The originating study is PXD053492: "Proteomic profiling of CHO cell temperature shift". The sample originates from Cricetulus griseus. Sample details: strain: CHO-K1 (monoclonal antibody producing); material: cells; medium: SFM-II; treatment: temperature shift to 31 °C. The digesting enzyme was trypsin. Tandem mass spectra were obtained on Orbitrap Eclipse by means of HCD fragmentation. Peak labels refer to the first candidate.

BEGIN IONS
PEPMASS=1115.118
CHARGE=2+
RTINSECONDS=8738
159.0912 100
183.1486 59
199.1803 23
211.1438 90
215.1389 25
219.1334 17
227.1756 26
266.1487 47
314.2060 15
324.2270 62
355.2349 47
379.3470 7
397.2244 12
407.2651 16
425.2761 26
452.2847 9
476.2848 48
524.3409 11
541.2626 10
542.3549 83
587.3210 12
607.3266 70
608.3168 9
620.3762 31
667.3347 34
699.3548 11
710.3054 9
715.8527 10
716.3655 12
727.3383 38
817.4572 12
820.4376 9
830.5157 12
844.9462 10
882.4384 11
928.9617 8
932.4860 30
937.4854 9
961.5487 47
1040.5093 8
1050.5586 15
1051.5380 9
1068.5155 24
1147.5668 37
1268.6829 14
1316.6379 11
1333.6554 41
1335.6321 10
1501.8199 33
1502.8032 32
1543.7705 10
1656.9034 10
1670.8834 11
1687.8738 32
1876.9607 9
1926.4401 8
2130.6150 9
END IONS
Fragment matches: [(219.1334, "y(2)"), (542.3549, "y(5)"), (1268.6829, "y(11)"), (227.1756, "b(2)"), (355.2349, "b(3)"), (452.2847, "b(4)"), (620.3762, "b(6)"), (830.5157, "b(8)"), (961.5487, "b(9)"), (1501.8199, "b(14)"), (1687.8738, "b(15)"), (314.2060, "y(3)-H2O"), (524.3409, "y(5)-H2O"), (1670.8834, "b(15)-NH3"), (199.1803, "a(2)"), (266.1487, "int. PPA"), (324.2270, "int. PLL"), (397.2244, "int. WPL"), (425.2761, "int. PLLT"), (476.2848, "int. PPAPI"), (541.2626, "int. PLDTN"), (607.3266, "int. PPAPIM"), (727.3383, "int. PLDTNW"), (159.0912, "imm W")]
Call: LLQPPAPIMPLDTNWPLLTV
P(correct): 90%
Molecular formula: C106H169N23O27S
Monoisotopic mass: 2228.2279 Da
Bond coverage: 9 of 19
Source protein: Coatomer subunit alpha (Copa, G3H7Y0)
Residues: 794-813
Protein's organism: Cricetulus griseus
Observed mass: 2228.221 Da
Cleavage: one end was not made by the enzyme
Order not fixed by the main ion series: P5-A6, P7-I8, P10-N14, P16-L18, T19-V20